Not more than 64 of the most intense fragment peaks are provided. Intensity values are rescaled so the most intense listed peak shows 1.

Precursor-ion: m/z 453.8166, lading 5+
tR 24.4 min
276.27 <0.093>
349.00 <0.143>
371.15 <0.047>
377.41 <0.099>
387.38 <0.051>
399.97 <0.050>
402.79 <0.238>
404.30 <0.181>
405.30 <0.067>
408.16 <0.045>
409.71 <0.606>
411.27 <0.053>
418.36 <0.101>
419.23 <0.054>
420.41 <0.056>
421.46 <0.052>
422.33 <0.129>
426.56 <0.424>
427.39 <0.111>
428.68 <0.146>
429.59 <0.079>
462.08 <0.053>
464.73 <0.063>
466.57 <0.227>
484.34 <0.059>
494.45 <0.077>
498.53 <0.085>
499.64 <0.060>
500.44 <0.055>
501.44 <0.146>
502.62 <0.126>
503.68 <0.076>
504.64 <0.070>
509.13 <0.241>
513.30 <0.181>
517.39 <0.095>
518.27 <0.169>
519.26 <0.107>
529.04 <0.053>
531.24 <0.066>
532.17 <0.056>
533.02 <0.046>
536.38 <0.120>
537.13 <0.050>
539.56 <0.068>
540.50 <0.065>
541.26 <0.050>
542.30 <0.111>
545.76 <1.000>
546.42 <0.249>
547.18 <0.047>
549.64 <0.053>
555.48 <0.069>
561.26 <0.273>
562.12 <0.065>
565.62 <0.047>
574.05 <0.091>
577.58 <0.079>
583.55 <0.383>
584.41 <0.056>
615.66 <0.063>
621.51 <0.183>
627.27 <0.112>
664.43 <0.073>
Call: AKAEHDRQTC(+57.02)H(+57.02)NELNQTR [0.30] or AKAEHDRQTC(+57.02)HNE(+57.02)LNQTR [0.20] or AKAEH(+57.02)DRQTC(+57.02)HNELNQTR [0.05] or (+57.02)-AKAEHDRQTC(+57.02)HNELNQTR [0.05] or something else [0.40]
What each peak is (best match): {"y(2)": 276.27, "y(3)": 404.30, "y(4)": 518.27, "b(13)+++": 545.76, "b(14)+++": 583.55, "y(3) isotope": 405.30}

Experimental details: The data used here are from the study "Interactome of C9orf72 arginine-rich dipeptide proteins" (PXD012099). Derived from Drosophila melanogaster. Tandem affinity purification (protein G/streptavidin GSTAP tag, TEV cleavage) of dipeptide proteins from fly heads; trypsin digestion; C8 tip cleanup; nanoLC C18 90 min gradient; LTQ Orbitrap Velos top-15 DDA with CID; Mascot search. Sample conditions: material: brain (adult neurons); genotype: elavGS-driven polyPR (90-100 repeats) with GSTAP tag; treatment: bait: polyPR; extract: tandem affinity purification (GSTAP). Digestion enzyme: trypsin. Instrument: LTQ Orbitrap Velos, CID. Fragments were measured at unit resolution, so match them within 0.5 m/z.